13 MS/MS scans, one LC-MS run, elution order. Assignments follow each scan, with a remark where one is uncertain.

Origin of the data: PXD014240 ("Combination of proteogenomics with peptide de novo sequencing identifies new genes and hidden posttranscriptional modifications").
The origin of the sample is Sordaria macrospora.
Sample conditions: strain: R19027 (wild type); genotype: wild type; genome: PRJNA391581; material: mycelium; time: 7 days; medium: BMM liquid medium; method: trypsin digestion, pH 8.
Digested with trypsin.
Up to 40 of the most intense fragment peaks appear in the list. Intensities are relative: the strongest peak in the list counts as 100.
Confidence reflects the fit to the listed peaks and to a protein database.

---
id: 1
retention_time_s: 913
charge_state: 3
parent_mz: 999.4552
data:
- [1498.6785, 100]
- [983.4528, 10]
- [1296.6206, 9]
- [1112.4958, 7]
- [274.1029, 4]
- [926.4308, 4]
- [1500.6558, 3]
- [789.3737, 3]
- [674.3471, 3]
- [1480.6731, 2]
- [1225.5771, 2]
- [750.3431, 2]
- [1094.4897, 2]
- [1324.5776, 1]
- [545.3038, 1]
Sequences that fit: none found
Precursor neutral mass: 2995.344 Da

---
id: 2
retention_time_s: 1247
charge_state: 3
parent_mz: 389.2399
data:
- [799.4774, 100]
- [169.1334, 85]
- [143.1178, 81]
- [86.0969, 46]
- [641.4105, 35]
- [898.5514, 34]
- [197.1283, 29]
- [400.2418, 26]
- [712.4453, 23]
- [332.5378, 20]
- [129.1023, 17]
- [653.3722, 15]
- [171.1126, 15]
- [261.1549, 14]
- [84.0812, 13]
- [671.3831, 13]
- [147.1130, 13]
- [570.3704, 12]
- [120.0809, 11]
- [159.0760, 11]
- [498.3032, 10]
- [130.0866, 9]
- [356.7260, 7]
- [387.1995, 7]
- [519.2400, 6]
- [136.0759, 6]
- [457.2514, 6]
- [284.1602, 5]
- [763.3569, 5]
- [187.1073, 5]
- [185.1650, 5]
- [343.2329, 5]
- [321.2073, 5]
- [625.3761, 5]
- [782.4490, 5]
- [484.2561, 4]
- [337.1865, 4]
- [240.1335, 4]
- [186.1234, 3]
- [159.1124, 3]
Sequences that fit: {"GLPVSAAARPVK": "confident"}
Explained intensity: 85% | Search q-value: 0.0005 | Precursor neutral mass: 1164.698 Da | Cleavage: one end was not made by the enzyme | Residues whose order the peaks leave open: G1-L2, A8-R9, P10-V11
Fragment matches: 84.0812 immonium K-NH3; 86.0969 immonium L/I; 129.1023 y1-H2O; 130.0866 y1-NH3; 143.1178 a2; 147.1130 y1; 159.0760 int SA; 159.1124 int VS-CO; 169.1334 int PV-CO; 171.1126 b2; 187.1073 int VS; 197.1283 int PV; 284.1602 int PVS; 321.2073 y6^2; 332.5378 y10^3; 343.2329 y3; 356.7260 y7^2; 400.2418 y8^2; 498.3032 y10^2; 570.3704 y5; 641.4105 y6; 712.4453 y7; 782.4490 y8-NH3; 799.4774 y8; 898.5514 y9

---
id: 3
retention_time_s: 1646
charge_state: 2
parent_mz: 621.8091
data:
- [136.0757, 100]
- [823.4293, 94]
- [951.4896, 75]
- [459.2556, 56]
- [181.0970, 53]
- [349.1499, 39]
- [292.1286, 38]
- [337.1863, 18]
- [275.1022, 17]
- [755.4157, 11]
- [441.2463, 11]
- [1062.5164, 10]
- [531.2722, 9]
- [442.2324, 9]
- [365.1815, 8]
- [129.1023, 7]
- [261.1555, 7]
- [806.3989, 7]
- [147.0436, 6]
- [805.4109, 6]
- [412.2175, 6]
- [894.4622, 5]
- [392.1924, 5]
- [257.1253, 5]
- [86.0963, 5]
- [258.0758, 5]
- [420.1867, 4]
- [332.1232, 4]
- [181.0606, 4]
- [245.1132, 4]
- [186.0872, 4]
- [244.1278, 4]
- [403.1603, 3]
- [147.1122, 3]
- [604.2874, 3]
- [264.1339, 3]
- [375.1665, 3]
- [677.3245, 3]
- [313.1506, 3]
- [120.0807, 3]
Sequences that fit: {"YQGAPN[-17.0265]GLPTNK": "likely"}
Precursor neutral mass: 1241.604 Da
Fragment matches: 86.0963 immonium L/I; 129.1023 y1-H2O; 136.0757 immonium Y; 147.1122 y1; 186.0872 int QG; 244.1278 y2-NH3; 257.1253 int QGA; 261.1555 y2; 264.1339 a2; 275.1022 b2-NH3; 292.1286 b2; 313.1506 int PTN; 332.1232 b3-NH3; 349.1499 b3; 365.1815 int PN[-17.0265]GL; 392.1924 a4; 403.1603 b4-NH3; 412.2175 y8^2; 420.1867 b4; 441.2463 y4-H2O; 442.2324 y4-NH3; 459.2556 y4; 531.2722 y11-H2O^2; 805.4109 y8-H2O; 806.3989 y8-NH3; 823.4293 y8; 894.4622 y9; 951.4896 y10; 1062.5164 y11-NH3

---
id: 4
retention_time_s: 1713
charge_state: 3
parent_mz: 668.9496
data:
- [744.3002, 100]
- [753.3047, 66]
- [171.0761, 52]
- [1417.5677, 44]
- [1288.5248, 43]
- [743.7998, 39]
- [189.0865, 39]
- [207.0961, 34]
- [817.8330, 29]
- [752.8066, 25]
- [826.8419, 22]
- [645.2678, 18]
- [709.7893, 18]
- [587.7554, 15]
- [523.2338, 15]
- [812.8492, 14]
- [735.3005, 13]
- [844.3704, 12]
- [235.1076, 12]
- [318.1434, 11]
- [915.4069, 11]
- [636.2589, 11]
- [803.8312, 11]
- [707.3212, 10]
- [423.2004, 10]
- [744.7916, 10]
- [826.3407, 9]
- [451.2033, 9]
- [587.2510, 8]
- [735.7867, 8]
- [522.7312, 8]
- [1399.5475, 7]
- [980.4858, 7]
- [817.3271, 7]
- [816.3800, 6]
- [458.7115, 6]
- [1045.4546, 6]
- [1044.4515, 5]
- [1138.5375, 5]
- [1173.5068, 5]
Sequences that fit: {"GAANHAANHAEEDESFFST": "confident"}
Explained intensity: 62% | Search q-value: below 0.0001 | Precursor neutral mass: 2003.827 Da | Cleavage: one end was not made by the enzyme | Residues whose order the peaks leave open: G1-H5, A6-N8, S18-T19
Fragment matches: 189.0865 y2-H2O; 207.0961 y2; 235.1076 int SF; 451.2033 b5; 522.7312 b11^2; 587.2510 b12^2; 636.2589 b13-NH3^2; 707.3212 b8; 743.7998 b15-H2O^2; 744.3002 b15-NH3^2; 752.8066 b15^2; 816.3800 a9; 817.3271 b16-H2O^2; 817.8330 b16-NH3^2; 826.3407 b16^2; 844.3704 b9; 915.4069 b10; 1044.4515 b11; 1045.4546 b11+i; 1173.5068 b12; 1288.5248 b13; 1399.5475 b14-H2O; 1417.5677 b14

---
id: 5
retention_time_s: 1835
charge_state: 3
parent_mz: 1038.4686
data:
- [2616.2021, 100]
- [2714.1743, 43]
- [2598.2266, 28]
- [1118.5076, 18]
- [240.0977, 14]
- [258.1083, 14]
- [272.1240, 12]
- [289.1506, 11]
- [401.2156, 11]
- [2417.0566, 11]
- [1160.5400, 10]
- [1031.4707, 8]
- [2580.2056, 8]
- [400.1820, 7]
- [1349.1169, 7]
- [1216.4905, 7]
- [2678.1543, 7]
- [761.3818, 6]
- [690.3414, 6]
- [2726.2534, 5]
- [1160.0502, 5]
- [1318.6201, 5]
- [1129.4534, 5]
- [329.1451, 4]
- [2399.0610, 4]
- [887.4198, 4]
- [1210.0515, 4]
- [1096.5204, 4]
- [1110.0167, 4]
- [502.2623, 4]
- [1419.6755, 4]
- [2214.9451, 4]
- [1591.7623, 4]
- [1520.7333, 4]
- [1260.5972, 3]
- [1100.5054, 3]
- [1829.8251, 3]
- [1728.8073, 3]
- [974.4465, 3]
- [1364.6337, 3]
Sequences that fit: {"AAEQPTVTTGTETHATTTVSGSGS[+79.9663]ASTTPER": "probable", "AAEQPTVTTGTETHATTTVSGS[+79.9663]GSASTTPER": "unlikely"}
Same sequence; the site is what is uncertain.
Explained intensity: 77% | Precursor neutral mass: 3112.384 Da | Residues whose order the peaks leave open: A1-E3, P5-V7, G10-V19, G21-S24, S26-T27, P29-R31
Fragment matches (top candidate): 240.0977 int EQ-H2O; 258.1083 int EQ; 272.1240 b3; 329.1451 int AEQ; 400.1820 b4; 401.2156 y3; 502.2623 y4; 690.3414 y6; 761.3818 y7; 887.4198 y9-H3PO4; 974.4465 y10-H3PO4; 1031.4707 y11-H3PO4; 1118.5076 y12-H3PO4; 1129.4534 y11; 1160.0502 y24-H3PO4^2; 1216.4905 y12; 1318.6201 y14-H3PO4; 1349.1169 y27-NH3^2; 1419.6755 y15-H3PO4; 1520.7333 y16-H3PO4; 1591.7623 y17-H3PO4; 1728.8073 y18-H3PO4; 2214.9451 y22; 2399.0610 y24-H2O; 2417.0566 y24; 2616.2021 y27-H3PO4; 2714.1743 y27

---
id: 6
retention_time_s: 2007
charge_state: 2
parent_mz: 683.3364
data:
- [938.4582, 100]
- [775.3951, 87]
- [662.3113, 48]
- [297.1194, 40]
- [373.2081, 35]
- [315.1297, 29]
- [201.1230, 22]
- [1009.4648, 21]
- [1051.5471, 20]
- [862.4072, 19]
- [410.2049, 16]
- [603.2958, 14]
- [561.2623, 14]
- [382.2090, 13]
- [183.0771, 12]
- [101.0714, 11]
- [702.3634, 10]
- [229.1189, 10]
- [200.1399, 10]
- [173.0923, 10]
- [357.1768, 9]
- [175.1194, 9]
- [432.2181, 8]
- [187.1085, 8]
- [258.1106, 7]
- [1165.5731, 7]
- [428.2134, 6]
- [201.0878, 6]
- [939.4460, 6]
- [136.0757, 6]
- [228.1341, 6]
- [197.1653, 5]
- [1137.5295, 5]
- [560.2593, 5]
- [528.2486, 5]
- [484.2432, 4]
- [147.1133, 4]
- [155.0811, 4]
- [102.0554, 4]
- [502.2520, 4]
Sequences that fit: {"EANLYLTEQER": "confident"}
Explained intensity: 69% | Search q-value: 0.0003 | Precursor neutral mass: 1364.658 Da | Cleavage: one end was not made by the enzyme | Residues whose order the peaks leave open: E1-A2, Q9-E10
Fragment matches: 101.0714 immonium Q; 102.0554 a1; 136.0757 immonium Y; 173.0923 a2; 175.1194 y1; 183.0771 b2-H2O; 200.1399 int NL-CO; 201.0878 b2; 228.1341 int NL; 258.1106 int EQ; 297.1194 b3-H2O; 315.1297 b3; 410.2049 b4-H2O; 428.2134 b4; 432.2181 y3; 561.2623 y4; 662.3113 y5; 775.3951 y6; 938.4582 y7; 1051.5471 y8; 1165.5731 y9

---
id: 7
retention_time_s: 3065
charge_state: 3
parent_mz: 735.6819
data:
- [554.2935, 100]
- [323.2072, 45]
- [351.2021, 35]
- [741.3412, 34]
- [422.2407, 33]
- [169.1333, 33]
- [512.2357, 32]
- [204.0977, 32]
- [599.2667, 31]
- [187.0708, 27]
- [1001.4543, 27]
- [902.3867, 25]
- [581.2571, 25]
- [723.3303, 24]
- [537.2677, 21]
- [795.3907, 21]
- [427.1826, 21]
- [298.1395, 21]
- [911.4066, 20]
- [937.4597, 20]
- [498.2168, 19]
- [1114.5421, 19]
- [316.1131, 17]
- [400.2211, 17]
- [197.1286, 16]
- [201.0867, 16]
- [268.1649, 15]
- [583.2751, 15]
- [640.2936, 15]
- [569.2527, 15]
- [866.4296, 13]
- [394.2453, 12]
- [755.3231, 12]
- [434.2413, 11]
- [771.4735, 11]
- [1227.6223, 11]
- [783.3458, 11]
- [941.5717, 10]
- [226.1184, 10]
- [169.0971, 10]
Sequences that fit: {"AAPAEEATPVAEDAAEQPGPVAN": "probable"}
Explained intensity: 60% | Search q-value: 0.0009 | Precursor neutral mass: 2204.024 Da | Cleavage: one end was not made by the enzyme | Residues whose order the peaks leave open: A1-E6, P9-V10, A11-Q17, P18-G19, P20-V21, A22-N23
Fragment matches: 187.0708 y2-NH3; 204.0977 y2; 268.1649 int PVA; 298.1395 int PAE; 316.1131 int AED; 351.2021 int PGPV; 400.2211 y4; 422.2407 int PGPVA; 427.1826 int PAEE; 498.2168 int PAEEA; 512.2357 int PVAED; 537.2677 y6-NH3; 554.2935 y6; 569.2527 b6; 583.2751 int PVAEDA; 599.2667 int PAEEAT; 640.2936 b7; 723.3303 b8-H2O; 741.3412 b8; 937.4597 b10

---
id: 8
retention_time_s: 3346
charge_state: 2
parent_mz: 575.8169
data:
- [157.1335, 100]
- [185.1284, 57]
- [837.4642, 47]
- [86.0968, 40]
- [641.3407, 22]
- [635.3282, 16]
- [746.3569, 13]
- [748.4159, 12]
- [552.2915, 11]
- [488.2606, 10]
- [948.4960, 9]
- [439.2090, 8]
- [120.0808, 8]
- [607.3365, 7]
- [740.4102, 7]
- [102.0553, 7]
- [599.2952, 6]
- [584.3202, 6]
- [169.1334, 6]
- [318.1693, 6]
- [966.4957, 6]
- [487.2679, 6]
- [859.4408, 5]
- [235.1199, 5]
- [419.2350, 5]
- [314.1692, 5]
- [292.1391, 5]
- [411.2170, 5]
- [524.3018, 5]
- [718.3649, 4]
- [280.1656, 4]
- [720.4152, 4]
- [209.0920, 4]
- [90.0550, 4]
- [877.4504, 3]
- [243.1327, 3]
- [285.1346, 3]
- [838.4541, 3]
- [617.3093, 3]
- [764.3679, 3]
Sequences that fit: {"AIEPVGPHFLA": "confident"}
Explained intensity: 77% | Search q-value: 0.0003 | Precursor neutral mass: 1149.619 Da | Cleavage: one end was not made by the enzyme | Residues whose order the peaks leave open: A1-I2, H8-F9
Fragment matches: 86.0968 immonium L/I; 90.0550 y1; 102.0553 immonium E; 120.0808 immonium F; 157.1335 a2; 185.1284 b2; 235.1199 int PH; 243.1327 int IE; 285.1346 int HF; 292.1391 int GPH; 314.1692 b3; 419.2350 y8^2; 439.2090 int GPHF; 487.2679 y4; 488.2606 int PVGPH; 584.3202 y5; 635.3282 int PVGPHF; 641.3407 y6; 740.4102 y7; 837.4642 y8; 948.4960 b9

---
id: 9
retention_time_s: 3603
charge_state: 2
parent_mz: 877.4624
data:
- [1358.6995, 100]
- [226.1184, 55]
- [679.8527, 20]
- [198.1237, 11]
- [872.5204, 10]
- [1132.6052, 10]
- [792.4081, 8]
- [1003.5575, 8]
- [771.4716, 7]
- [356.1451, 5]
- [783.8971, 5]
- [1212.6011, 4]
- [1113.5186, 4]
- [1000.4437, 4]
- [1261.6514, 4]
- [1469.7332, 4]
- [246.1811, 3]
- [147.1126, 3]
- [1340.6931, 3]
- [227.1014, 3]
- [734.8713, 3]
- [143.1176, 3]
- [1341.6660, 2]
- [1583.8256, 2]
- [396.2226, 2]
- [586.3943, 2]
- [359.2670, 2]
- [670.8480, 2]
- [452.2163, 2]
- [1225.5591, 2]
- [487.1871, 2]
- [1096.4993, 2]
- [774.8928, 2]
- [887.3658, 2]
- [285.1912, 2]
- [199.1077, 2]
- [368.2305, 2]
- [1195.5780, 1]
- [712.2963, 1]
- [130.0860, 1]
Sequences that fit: {"GLPQPEEMTGQNLLVK": "confident"}
Explained intensity: 93% | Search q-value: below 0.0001 | Precursor neutral mass: 1752.910 Da | Cleavage: one end was not made by the enzyme | Residues whose order the peaks leave open: G1-L2, P3-Q4, G10-Q11, N12-L13
Fragment matches: 130.0860 y1-NH3; 143.1176 a2; 147.1126 y1; 198.1237 int PQ-CO; 199.1077 int PE-CO; 226.1184 int PQ; 227.1014 int PE; 246.1811 y2; 356.1451 int PEE; 359.2670 y3; 368.2305 a4; 396.2226 b4; 452.2163 int PQPE; 487.1871 int PEEM; 586.3943 y5; 670.8480 y12-H2O^2; 679.8527 y12^2; 712.2963 int PQPEEM; 734.8713 y13-H2O^2; 771.4716 y7; 783.8971 y14-NH3^2; 792.4081 y14^2; 872.5204 y8; 1003.5575 y9; 1132.6052 y10; 1261.6514 y11; 1340.6931 y12-H2O; 1341.6660 y12-NH3; 1358.6995 y12; 1469.7332 y13-NH3; 1583.8256 y14

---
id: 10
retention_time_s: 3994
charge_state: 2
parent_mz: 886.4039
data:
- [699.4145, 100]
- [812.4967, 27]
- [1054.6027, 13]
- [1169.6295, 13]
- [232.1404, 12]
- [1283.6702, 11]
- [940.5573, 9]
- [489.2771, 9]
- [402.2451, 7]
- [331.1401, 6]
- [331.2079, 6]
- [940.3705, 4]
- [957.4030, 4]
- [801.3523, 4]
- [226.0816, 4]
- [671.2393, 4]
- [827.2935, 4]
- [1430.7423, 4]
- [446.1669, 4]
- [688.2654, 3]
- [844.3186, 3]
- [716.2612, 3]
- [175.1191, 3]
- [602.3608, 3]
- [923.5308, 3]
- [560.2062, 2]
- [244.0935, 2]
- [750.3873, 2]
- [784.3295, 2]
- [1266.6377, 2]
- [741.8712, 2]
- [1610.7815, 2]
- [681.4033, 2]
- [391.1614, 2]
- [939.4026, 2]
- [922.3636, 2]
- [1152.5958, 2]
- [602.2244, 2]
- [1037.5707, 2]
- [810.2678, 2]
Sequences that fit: {"SSS[+79.9663]FNDNQLPLSAVGR": "likely", "SS[+79.9663]SFNDNQLPLSAVGR": "unlikely", "S[+79.9663]SSFNDNQLPLSAVGR": "unlikely"}
Same sequence; the site is what is uncertain.
Precursor neutral mass: 1770.793 Da
Fragment matches (top candidate): 175.1191 y1; 232.1404 y2; 244.0935 b3-H3PO4; 331.2079 y3; 391.1614 b4-H3PO4; 402.2451 y4; 489.2771 y5; 602.3608 y6; 681.4033 y7-H2O; 699.4145 y7; 750.3873 y14-H3PO4^2; 812.4967 y8; 923.5308 y9-NH3; 940.5573 y9; 1037.5707 y10-NH3; 1054.6027 y10; 1152.5958 y11-NH3; 1169.6295 y11; 1266.6377 y12-NH3; 1283.6702 y12; 1430.7423 y13

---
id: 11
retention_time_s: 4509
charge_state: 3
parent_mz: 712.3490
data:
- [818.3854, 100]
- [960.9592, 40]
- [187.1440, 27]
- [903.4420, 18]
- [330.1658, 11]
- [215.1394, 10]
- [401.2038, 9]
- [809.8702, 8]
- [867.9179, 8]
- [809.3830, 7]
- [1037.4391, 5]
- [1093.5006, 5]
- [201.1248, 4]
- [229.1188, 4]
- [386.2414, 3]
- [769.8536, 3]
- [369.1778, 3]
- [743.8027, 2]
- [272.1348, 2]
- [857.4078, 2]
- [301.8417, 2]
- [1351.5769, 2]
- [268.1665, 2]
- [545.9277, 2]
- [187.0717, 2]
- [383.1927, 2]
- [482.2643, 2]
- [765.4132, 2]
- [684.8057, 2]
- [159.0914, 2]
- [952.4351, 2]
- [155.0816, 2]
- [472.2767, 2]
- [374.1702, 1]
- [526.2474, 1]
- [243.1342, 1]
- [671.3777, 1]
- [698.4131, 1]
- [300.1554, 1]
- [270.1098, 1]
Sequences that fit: {"TLDAVPGLWQSYFNRDD[-18.0106]R": "unlikely", "TLDAVPGLWQSYFNRD[-18.0106]DR": "unlikely"}
Same sequence; the site is what is uncertain.
Precursor neutral mass: 2134.025 Da
Fragment matches (top candidate): 155.0816 int PG; 159.0914 immonium W; 187.0717 int DA; 187.1440 a2; 201.1248 int LD-CO; 215.1394 b2; 229.1188 int LD; 268.1665 int AVP; 272.1348 y2; 300.1554 int LDA; 330.1658 b3; 383.1927 b4-H2O; 401.2038 b4; 482.2643 b5-H2O; 684.8057 y10^2; 769.8536 y12^2; 809.3830 y13-H2O^2; 809.8702 y13-NH3^2; 818.3854 y13^2; 867.9179 y14^2; 903.4420 y15^2; 952.4351 y16-NH3^2; 960.9592 y16^2; 1037.4391 y8-NH3; 1351.5769 y10-NH3

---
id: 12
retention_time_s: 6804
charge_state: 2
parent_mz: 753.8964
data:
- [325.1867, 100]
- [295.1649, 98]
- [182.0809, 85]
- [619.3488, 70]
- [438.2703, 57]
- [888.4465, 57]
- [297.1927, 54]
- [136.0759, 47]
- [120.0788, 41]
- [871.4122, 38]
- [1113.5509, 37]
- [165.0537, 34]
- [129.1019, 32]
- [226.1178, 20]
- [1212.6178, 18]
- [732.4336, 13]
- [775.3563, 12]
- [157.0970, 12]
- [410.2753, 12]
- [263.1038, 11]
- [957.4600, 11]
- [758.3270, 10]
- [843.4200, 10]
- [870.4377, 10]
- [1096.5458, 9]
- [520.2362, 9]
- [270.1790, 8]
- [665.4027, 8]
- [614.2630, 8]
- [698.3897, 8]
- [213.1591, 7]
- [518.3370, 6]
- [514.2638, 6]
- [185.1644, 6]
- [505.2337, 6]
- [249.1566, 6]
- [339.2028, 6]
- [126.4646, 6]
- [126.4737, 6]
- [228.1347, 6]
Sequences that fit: {"GVFDELNLPAGVLY": "probable"}
Explained intensity: 81% | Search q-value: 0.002 | Precursor neutral mass: 1505.778 Da | Cleavage: one end was not made by the enzyme | Residues whose order the peaks leave open: G1-V2, F3-N7, P9-G11
Fragment matches: 120.0788 immonium F; 129.1019 a2; 136.0759 immonium Y; 157.0970 b2; 182.0809 y1; 185.1644 int VL-CO; 213.1591 int VL; 226.1178 int PAG; 228.1347 int LN; 263.1038 int FD; 270.1790 int GVL; 295.1649 y2; 325.1867 int NLP; 339.2028 int LPAG; 438.2703 int LNLP; 619.3488 y6; 732.4336 y7; 758.3270 b7-NH3; 775.3563 b7; 870.4377 b8-H2O; 871.4122 b8-NH3; 888.4465 b8; 1096.5458 b11-NH3; 1113.5509 b11; 1212.6178 b12

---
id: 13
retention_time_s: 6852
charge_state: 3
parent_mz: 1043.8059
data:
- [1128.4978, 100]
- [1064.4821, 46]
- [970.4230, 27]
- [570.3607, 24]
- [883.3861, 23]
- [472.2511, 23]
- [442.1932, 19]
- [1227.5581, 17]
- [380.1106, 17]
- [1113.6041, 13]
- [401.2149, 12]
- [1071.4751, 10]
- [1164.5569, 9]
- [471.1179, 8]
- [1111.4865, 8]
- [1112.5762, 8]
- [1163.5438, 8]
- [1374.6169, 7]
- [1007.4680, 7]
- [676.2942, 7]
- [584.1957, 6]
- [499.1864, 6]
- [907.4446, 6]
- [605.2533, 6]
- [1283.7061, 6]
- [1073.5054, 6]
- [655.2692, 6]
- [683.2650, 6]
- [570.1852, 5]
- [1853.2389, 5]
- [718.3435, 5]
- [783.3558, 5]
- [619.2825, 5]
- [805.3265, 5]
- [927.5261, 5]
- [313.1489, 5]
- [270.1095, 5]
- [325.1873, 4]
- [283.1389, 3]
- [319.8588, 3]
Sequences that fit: {"LC[+47.9847]DFGVSGELVNSVADTFVGTSTYM[+15.9949]APER": "possible"}
Precursor neutral mass: 3128.396 Da
Fragment matches: 380.1106 b3; 401.2149 y3; 442.1932 y7^2; 471.1179 int C[+47.9847]DFG; 472.2511 y4; 584.1957 b5; 619.2825 y5; 655.2692 a6; 683.2650 b6; 718.3435 y6-CH4SO; 883.3861 y7; 970.4230 y8; 1007.4680 y9-CH4SO; 1071.4751 y9; 1111.4865 y10-NH3; 1128.4978 y10; 1227.5581 y11; 1374.6169 y12